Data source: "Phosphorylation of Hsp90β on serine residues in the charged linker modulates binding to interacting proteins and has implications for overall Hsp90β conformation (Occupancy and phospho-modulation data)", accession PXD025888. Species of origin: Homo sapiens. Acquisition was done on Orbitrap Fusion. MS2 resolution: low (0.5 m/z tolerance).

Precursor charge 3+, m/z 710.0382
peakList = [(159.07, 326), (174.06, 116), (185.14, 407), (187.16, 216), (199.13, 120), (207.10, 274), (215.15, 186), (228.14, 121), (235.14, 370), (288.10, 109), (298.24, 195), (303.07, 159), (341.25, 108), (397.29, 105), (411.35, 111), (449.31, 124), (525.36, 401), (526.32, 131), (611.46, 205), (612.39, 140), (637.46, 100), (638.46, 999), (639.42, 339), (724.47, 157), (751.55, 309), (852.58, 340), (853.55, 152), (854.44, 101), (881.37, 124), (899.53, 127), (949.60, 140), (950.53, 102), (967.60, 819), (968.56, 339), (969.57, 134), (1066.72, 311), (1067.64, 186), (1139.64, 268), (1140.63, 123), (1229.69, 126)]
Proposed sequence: YAVDYTWYVDTILNLIR[+10.0083] (firm, 99%)
Modified residues: a heavy SILAC label on R17
Elemental formula: C95[13C]6H148N18[15N]4O28
Theoretical neutral mass: 2127.0916 Da
Share of listed intensity explained: 73%
Protein: AP-2 complex subunit alpha-2 (AP2A2, O94973)
Position in protein: 434-450
Organism: Homo sapiens
Observed mass: 2127.093 Da
Fragment assignments: y5 at 638.46; y8 at 967.60; y1 at 185.14; y4 at 525.36; b2 at 235.14; y7 at 852.58; y5 M+1 at 639.42; y8 M+1 at 968.56; W immonium at 159.07; y9 at 1066.72; y6 at 751.55; a2 at 207.10; y2 at 298.24; y9 M+1 at 1067.64; y7 M+1 at 853.55; y8-H2O at 949.60; y4 M+1 at 526.32; b7 at 899.53; y10 at 1229.69; b7-H2O at 881.37; b4 at 449.31; y3 at 411.35; y8-H2O M+1 at 950.53